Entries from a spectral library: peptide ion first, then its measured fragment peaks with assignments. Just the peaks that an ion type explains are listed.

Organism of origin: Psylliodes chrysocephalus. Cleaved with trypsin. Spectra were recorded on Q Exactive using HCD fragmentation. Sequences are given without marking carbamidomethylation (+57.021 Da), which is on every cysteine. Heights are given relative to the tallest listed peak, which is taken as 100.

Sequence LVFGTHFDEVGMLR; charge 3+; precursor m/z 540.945
120.081 = 50 (imm(F))
175.119 = 18 (y1)
185.165 = 100 (a2)
201.124 = 14 (internal EV-CO)
213.160 = 26 (b2)
229.118 = 8 (internal EV)
443.204 = 12 (internal FGTH)
476.265 = 21 (y4)
552.268 = 39 (y9(2+))
575.330 = 11 (y5)
602.797 = 9 (y10(2+))
631.299 = 15 (y11(2+))
695.838 = 10 (y12-H2O(2+))
704.379 = 12 (y6)
704.837 = 78 (y12(2+))
754.372 = 12 (y13(2+))
801.395 = 8 (y7-H2O)
819.399 = 28 (y7)
966.471 = 52 (y8)
1103.530 = 8 (y9)
Match probability: 0.99

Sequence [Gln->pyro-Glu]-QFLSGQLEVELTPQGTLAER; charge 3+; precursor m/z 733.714
173.129 = 5 (internal LS-CO)
175.119 = 6 (y1)
186.088 = 4 (internal GQ)
197.129 = 4 (internal LT-H2O)
201.124 = 7 (internal LS)
215.139 = 6 (internal LT)
226.118 = 10 (internal PQ)
229.118 = 6 (internal EV)
231.114 = 5 (a2)
243.134 = 7 (internal LE)
273.119 = 13 (internal SGQ)
342.201 = 3 (internal LEV)
344.198 = 6 (a3)
372.191 = 17 (b3)
375.199 = 6 (y3)
386.203 = 5 (internal LSGQ)
427.229 = 3 (y8-H2O(2+))
427.723 = 9 (y8-NH3(2+))
431.230 = 4 (a4)
436.235 = 63 (y8(2+))
441.212 = 5 (b4-H2O)
443.253 = 4 (internal VELT)
459.224 = 17 (b4)
471.247 = 4 (internal LEVE)
486.757 = 6 (y9(2+))
488.281 = 3 (y4)
498.230 = 7 (b5-H2O)
626.299 = 4 (b6-H2O)
644.302 = 12 (b6)
646.352 = 25 (y6)
757.387 = 21 (b7)
769.414 = 4 (y14-H2O(2+))
774.411 = 12 (y7)
853.452 = 4 (y8-H2O)
854.441 = 4 (y8-NH3)
871.463 = 100 (y8)
886.429 = 8 (b8)
972.512 = 17 (y9)
985.505 = 4 (b9)
1085.594 = 8 (y10)
1214.630 = 6 (y11)
1313.709 = 4 (y12)
Match probability: 0.99